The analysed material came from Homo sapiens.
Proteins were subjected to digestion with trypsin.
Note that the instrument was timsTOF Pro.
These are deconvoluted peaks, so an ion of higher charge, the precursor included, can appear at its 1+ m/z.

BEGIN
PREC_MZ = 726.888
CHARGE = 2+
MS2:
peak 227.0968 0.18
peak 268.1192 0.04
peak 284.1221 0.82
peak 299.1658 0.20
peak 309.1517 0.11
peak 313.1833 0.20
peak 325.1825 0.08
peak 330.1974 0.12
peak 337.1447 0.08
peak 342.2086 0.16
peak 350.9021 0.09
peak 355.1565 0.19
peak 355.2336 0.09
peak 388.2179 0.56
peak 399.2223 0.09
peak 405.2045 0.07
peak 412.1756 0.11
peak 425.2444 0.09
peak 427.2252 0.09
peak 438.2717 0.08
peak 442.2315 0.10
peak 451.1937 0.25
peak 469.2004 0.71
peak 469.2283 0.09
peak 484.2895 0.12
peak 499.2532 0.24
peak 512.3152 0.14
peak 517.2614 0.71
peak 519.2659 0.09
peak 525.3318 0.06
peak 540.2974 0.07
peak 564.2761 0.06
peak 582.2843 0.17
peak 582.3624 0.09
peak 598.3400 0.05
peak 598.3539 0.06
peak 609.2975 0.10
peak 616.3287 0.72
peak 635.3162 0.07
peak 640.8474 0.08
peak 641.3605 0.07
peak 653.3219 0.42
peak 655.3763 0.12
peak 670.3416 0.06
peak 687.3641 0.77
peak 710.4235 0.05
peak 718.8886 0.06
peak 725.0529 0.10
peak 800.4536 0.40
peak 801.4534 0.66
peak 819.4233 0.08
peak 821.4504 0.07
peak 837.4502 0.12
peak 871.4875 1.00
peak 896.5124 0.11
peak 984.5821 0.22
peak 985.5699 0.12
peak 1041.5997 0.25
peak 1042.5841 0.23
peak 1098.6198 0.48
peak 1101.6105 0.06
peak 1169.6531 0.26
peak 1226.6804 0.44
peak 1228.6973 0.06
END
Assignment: [Delta:H(2)C(2)]-EAGAGGLAIAVEGPSK - probable, 90%
Calculated mass: 1451.7620 Da; Matched intensity: 70%; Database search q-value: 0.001; Protein: Filamin-A (FLNA, P21333); Position in protein: 2265-2280; Order taken from the database: E1-A2, G13-K16
Matched peaks: 871.4875 (y9); 284.1221 (b3); 687.3641 (y7); 616.3287 (y6); 469.2004 (b6); 517.2614 (y5); 388.2179 (y4); 1098.6198 (y12); 1226.6804 (y14); 653.3219 (b8); 800.4536 (y8); 1169.6531 (y13); 451.1937 (b6-H2O); 1041.5997 (y11); 499.2532 (y5-H2O); 984.5821 (y10); 313.1833 (y3-H2O); 355.1565 (b4); 582.2843 (b7); 837.4502 (b10); 412.1756 (b5); 355.2336 (internal GLAI); 640.8474 (y15-NH3^2); 819.4233 (b10-H2O); 337.1447 (b4-H2O); 635.3162 (b8-H2O); 670.3416 (y7-NH3); 564.2761 (b7-H2O)